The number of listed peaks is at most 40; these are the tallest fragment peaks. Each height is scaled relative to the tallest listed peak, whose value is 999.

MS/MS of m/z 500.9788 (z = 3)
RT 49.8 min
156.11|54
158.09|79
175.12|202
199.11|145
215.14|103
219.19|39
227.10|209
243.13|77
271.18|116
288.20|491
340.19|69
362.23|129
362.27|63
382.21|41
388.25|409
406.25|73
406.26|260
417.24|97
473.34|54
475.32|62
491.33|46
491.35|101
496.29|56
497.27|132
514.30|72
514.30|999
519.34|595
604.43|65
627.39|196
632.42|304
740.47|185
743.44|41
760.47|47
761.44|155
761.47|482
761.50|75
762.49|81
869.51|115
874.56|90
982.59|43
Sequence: (itraq8)-TLLELIPELR
ID confidence: 99%
Modified residues: an iTRAQ 8-plex tag on the N-terminus; Theoretical neutral mass: 1499.9230 Da; Error: -5.6 ppm; Share of listed intensity explained: 62%; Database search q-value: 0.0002; Observed mass: 1499.915 Da; Residues the ladder does not order: none
Peak annotations: 519.34: b2, 288.20: y2, 761.47: b4, 632.42: b3, 406.26: b1, 227.10: int(PE), 175.12: y1, 627.39: y5, 740.47: y6, 199.11: int(PE-CO), 497.27: y4-NH3, 271.18: y2-NH3, 869.51: y7, 491.35: a2, 417.24: y3, 874.56: b5, 158.09: y1-NH3, 514.30: y4, 340.19: int(IPE), 604.43: a3, 496.29: y4-H2O, 982.59: y8

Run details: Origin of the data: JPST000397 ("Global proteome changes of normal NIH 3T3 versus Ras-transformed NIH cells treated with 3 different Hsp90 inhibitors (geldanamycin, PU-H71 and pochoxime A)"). Material from Mus musculus was analysed. Sample conditions: material: cultured fibroblast cells; time: 24 h treatment; medium: DMEM with 10% fetal bovine serum; mixed in run: normal NIH-3T3 and Ras-transformed NIH-3T3 cells treated with vehicle (DMSO), geldanamycin, PU-H71 or pochoxime A. Protein digestion was performed with trypsin. Recorded on TripleTOF 5600.